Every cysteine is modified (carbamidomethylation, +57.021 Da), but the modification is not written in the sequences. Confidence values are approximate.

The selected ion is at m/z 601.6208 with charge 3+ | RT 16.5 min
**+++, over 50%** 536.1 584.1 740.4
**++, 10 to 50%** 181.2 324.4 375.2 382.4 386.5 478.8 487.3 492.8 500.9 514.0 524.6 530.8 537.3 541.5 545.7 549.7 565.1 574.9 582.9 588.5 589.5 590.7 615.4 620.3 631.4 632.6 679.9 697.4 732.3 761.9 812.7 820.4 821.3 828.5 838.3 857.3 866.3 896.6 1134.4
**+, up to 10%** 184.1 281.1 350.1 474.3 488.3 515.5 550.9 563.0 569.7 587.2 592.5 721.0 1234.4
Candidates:
  YCSQSGHHNTGLDKAK	very high
Theoretical neutral mass: 1801.8166 Da
Measured neutral mass: 1801.841 Da
Stretches of unproven order: Y1-C2, S3-S5, G6-N9, L12-K16
Interpreted peaks:
631.4 y6
589.5 y11^2
740.4 y14^2
324.4 b2
536.1 b9^2
587.2 b10^2
615.4 b11^2
820.4 b7 or y15^2

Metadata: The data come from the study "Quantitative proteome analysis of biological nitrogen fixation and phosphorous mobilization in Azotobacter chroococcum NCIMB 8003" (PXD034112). Sample conditions: organism: Azotobacter chroococcum; strain: NCIMB 8003; material: cells. Proteins were digested with trypsin. Mass spectrometer Orbitrap Fusion, fragmentation CID. Fragment tolerance: 0.5 m/z.